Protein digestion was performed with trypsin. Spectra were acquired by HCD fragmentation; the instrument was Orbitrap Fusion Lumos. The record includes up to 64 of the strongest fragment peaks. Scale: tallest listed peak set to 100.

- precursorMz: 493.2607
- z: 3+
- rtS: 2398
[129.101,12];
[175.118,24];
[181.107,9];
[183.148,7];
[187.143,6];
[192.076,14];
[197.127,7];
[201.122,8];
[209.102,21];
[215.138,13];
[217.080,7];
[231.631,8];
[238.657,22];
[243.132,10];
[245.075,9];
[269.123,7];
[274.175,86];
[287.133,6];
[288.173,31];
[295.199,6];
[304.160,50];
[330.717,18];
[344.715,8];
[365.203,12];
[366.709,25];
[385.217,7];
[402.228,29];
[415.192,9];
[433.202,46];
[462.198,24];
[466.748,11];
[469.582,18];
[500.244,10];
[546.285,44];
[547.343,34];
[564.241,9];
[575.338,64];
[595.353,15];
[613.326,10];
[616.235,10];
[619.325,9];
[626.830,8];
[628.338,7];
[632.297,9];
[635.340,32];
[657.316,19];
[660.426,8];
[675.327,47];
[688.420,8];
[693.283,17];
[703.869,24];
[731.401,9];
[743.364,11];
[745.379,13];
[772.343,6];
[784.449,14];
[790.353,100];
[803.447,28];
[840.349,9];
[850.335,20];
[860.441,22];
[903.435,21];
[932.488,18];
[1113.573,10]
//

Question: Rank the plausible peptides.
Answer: {"AHRPIIDELQ[Deamidated]ER": 0.99}

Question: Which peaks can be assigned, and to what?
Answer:
* 790.353 = y6
* 575.338 = b5
* 304.160 = y2
* 675.327 = y5
* 433.202 = y3
* 546.285 = y4
* 547.343 = a5
* 635.340 = y10^2
* 288.173 = b5^2
* 402.228 = b7^2
* 803.447 = b7
* 175.118 = y1
* 703.869 = y11^2
* 903.435 = y7
* 209.102 = b2
* 657.316 = y5-H2O
* 469.582 = y11^3
* 932.488 = b8
* 215.138 = int EL-CO
* 365.203 = b3
* 466.748 = b8^2
* 1113.573 = y9
* 243.132 = int EL
* 181.107 = a2
* 245.075 = int DE
* 415.192 = y3-H2O
* 688.420 = b6
* 626.830 = y10-NH3^2
* 344.715 = b6^2
* 231.631 = b4^2
* 660.426 = a6
* 217.080 = int DE-CO
* 772.343 = y6-H2O
* 287.133 = y2-NH3